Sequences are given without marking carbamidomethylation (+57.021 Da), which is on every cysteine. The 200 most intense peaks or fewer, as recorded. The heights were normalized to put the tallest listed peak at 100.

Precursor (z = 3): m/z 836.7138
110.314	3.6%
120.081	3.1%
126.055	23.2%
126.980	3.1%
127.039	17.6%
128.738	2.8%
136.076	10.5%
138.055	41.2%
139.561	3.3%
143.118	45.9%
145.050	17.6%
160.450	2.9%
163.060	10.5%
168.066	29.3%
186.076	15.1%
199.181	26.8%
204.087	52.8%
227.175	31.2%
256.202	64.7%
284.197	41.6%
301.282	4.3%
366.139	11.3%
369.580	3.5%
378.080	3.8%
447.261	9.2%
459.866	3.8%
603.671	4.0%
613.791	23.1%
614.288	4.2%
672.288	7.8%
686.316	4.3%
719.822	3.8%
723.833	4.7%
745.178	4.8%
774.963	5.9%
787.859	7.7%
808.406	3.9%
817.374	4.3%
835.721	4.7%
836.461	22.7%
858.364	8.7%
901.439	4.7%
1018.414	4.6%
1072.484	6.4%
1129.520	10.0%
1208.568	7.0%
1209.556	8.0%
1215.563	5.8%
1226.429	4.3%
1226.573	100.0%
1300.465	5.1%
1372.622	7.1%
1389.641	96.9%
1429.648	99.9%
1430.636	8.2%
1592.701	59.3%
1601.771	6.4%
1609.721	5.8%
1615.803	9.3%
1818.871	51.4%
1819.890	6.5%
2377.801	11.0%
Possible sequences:
1) IIYPGTLWCGHGN[+892.3172]K	0.90
Modifications: an N-glycan of composition HexNAc2Hex3 on N13 | Elemental formula: C108H166N22O44S | Calculated mass: 2507.1149 Da | Mass error: +1.9 ppm | Organism: Apis mellifera | Measured neutral mass: 2507.120 Da
Annotation: y11 1226.57 | y12 1389.64 | oxonium HexNAc 204.09 | Y1 1818.87 | oxonium HexNAc fragment 138.06 | b2 227.18 | oxonium HexNAc-2H2O 168.07 | a2 199.18 | y11^2 613.79 | oxonium HexNAc-H2O 186.08 | oxonium HexHexNAc 366.14 | imm Y 136.08 | y10 1129.52 | Y0 1615.80 | y7 858.36 | y11-NH3 1209.56 | y6 672.29 | y12-NH3 1372.62 | y11-H2O 1208.57 | y12-H2O^2 686.32 | y11^2 iso1 614.29 | Y0^2 808.41

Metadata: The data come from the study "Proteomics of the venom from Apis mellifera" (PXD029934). The sample was prepared from Apis mellifera. Digestion enzyme: trypsin. For these measurements the instrument was Q Exactive HF-X.